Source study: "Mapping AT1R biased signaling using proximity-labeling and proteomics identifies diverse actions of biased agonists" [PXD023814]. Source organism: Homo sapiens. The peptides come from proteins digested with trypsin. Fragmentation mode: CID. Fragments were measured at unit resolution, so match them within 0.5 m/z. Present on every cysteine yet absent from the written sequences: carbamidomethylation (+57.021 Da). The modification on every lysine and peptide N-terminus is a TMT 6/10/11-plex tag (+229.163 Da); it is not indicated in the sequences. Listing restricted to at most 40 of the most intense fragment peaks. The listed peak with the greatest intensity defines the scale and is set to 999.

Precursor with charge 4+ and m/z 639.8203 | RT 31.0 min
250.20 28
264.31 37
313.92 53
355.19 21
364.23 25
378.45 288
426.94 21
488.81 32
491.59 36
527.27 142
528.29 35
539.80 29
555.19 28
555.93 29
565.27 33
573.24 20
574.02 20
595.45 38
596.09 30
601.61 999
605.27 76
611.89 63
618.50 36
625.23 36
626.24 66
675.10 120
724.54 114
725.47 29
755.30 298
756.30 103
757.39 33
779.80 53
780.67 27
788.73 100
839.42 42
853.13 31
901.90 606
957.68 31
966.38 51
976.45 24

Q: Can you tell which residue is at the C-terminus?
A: Arginine [R].

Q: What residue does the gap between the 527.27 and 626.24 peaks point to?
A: The peaks are 98.97 apart, matching valine (V) with residue mass 99.07.

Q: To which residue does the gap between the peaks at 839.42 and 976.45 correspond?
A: The gap amounts to 137.03; the matching residue is histidine (H) at residue mass 137.06.

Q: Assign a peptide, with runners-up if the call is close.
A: CHVEPEQVICVHDVSSIYR
Confidence in the match: 99%

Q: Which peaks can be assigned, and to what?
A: b4++ 378.45, y8++ 488.81, b2+ 527.27, b2+ isotope 528.29, b7++ 555.19, y15+++ 601.61, y10++ 618.50, y5+ 625.23, b3+ 626.24, y11++ 675.10, y12++ 724.54, b4+ 755.30, b4+ isotope 756.30, y13++ or b18-H2O+++ 788.73, y7+ 839.42, y14++ 853.13, y15++ 901.90, y8+ 976.45

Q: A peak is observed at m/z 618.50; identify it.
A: The identity of the m/z 618.50 peak is y10++: the last 10 residues (CVHDVSSIYR), charge 2+.

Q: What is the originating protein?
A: CTP synthase 1 (CTPS1, P17812), residues 234 to 252.